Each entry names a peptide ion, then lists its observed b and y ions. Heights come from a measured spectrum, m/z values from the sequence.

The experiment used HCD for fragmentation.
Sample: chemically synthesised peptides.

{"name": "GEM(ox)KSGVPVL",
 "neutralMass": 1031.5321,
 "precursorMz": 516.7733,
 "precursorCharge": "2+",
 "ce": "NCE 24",
 "mz_values": [132.102,187.071,231.170,328.223,334.107,353.165,401.692,423.741,427.292,451.226,462.202,549.234,571.345,606.255,699.440,705.324,802.376,846.475,901.445],
 "intensity_values": [24,6,4,75,6,1,100,4,1,32,2,1,1,2,5,96,4,10,37],
 "assignment": ["y1","b2","y2","y3","b3","b7²⁺","b8²⁺","y8²⁺","y4","b9²⁺","b4","b5","y6","b6","y7","b7","b8","y8","b9"]}

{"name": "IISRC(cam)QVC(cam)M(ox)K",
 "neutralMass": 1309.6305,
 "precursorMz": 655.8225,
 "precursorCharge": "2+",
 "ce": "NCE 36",
 "mz_values": [147.113,227.175,294.148,379.703,429.237,454.179,470.309,758.398,857.466,1017.497,1084.470],
 "intensity_values": [40,30,32,11,7,9,6,67,100,55,14],
 "assignment": ["y1","b2","y2","b6²⁺","b7²⁺","y3","b4","b6","b7","b8","y8"]}

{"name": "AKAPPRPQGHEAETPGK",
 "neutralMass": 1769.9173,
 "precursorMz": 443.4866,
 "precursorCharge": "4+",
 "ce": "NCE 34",
 "mz_values": [147.113,200.139,204.134,271.176,301.187,347.530,402.235,500.923,524.602,602.314,653.829,702.355,731.357,750.881],
 "intensity_values": [16,28,22,16,78,10,10,100,40,18,9,94,20,22],
 "assignment": ["y1","b2","y2","b3","y3","b10³⁺","y4","y14³⁺","y15³⁺","y6","y12²⁺","y13²⁺","y7","y14²⁺"]}

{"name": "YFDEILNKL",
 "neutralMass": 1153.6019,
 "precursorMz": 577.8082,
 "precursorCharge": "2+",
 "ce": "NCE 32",
 "mz_values": [132.102,260.197,311.139,374.240,426.166,487.324,555.209,600.408,668.293,729.451,781.377,844.477,991.546],
 "intensity_values": [6,42,37,56,34,51,21,26,7,22,2,100,36],
 "assignment": ["y1","y2","b2","y3","b3","y4","b4","y5","b5","y6","b6","y7","y8"]}

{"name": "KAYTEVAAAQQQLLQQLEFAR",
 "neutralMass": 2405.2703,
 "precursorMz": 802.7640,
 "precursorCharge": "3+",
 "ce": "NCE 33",
 "mz_values": [175.119,200.139,246.156,346.684,363.203,382.203,382.208,393.224,417.721,446.238,453.240,502.780,517.269,522.267,581.299,593.293,623.351,635.351,645.328,692.361,701.870,763.398,763.410,834.436,886.471,891.468,905.473,1004.552,1033.531,1117.636,1161.590,1245.695,1289.648,1373.754,1402.733],
 "intensity_values": [41,3,31,2,9,12,12,58,19,6,21,2,11,51,20,16,2,45,24,32,13,100,100,64,2,95,48,80,27,45,11,18,5,4,2],
 "assignment": ["y1","b2","y2","b6²⁺","b3","b7²⁺","y6²⁺","y3","b8²⁺","y7²⁺","b9²⁺","y8²⁺","b10²⁺","y4","b11²⁺","b5","y10²⁺","y5","b12²⁺","b6","b13²⁺","b7","y6","b8","b16²⁺","y7","b9","y8","b10","y9","b11","y10","b12","y11","b13"]}

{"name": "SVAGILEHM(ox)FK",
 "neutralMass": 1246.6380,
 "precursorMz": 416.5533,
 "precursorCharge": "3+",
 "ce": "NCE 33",
 "mz_values": [147.113,187.108,258.145,289.641,294.181,410.705,441.217,467.247,495.758,531.276,578.276,707.318,820.402,933.486,990.508],
 "intensity_values": [100,74,8,8,21,47,46,12,26,35,58,61,59,6,6],
 "assignment": ["y1","b2","b3","y4²⁺","y2","y6²⁺","y3","y7²⁺","y8²⁺","y9²⁺","y4","y5","y6","y7","y8"]}

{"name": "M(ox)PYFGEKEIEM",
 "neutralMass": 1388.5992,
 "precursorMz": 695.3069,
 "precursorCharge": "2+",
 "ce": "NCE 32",
 "mz_values": [150.058,245.095,279.101,392.185,408.159,499.718,555.227,556.260,573.263,612.249,620.781,621.789,649.323,741.291,835.387,869.386,982.455,998.429,1111.513,1145.518,1242.571],
 "intensity_values": [96,92,31,11,100,41,42,16,31,11,13,27,37,47,82,14,77,60,29,40,21],
 "assignment": ["y1","b2","y2","y3","b3","b8²⁺","b4","b9²⁺","y9²⁺","b5","b10²⁺","y10²⁺","y5","b6","y7","b7","y8","b8","b9","y9","y10"]}

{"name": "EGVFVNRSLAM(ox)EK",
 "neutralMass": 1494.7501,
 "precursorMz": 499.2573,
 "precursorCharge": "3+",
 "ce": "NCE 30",
 "mz_values": [147.113,187.071,276.155,286.140,423.191,425.726,482.748,494.228,532.277,532.282,605.816,607.312,655.350,683.861,694.344],
 "intensity_values": [10,10,6,2,5,5,77,12,100,100,90,4,11,9,4],
 "assignment": ["y1","b2","y2","b3","y3","y7²⁺","y8²⁺","y4","b5","y9²⁺","y10²⁺","y5","y11²⁺","y12²⁺","y6"]}

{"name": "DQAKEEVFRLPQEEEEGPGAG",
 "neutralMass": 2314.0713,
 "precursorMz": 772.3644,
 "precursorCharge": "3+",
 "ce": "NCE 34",
 "mz_values": [147.076,204.098,244.093,301.151,315.130,358.172,443.225,487.215,552.278,572.267,608.820,657.346,701.310,721.375,785.897,800.378,850.418,914.939,947.447,979.461,1007.971,1085.008,1103.548,1216.632],
 "intensity_values": [30,8,92,100,38,40,4,4,28,17,20,5,15,38,45,6,39,38,6,16,50,6,11,17],
 "assignment": ["y2","y3","b2","y4","b3","y5","b4","y6","b9²⁺","b5","b10²⁺","b11²⁺","b6","b12²⁺","b13²⁺","b7","b14²⁺","b15²⁺","b8","b16²⁺","b17²⁺","b19²⁺","b9","b10"]}

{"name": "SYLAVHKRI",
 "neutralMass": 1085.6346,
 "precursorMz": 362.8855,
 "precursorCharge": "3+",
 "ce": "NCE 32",
 "mz_values": [132.102,251.103,277.182,288.203,326.716,362.235,416.298,418.777,500.309,553.357,652.425,723.462,836.547],
 "intensity_values": [4,9,90,12,37,75,51,44,4,100,50,62,6],
 "assignment": ["y1","b2","y4²⁺","y2","y5²⁺","y6²⁺","y3","y7²⁺","y8²⁺","y4","y5","y6","y7"]}

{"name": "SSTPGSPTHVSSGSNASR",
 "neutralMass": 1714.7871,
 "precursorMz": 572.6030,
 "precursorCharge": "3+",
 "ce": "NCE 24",
 "mz_values": [175.071,276.119,600.292,643.808,672.319,678.317,720.845,765.349,771.369,864.417],
 "intensity_values": [3,2,5,4,7,1,100,6,8,2],
 "assignment": ["b2","b3","y12²⁺","y13²⁺","y14²⁺","y7","y15²⁺","y8","y16²⁺","y9"]}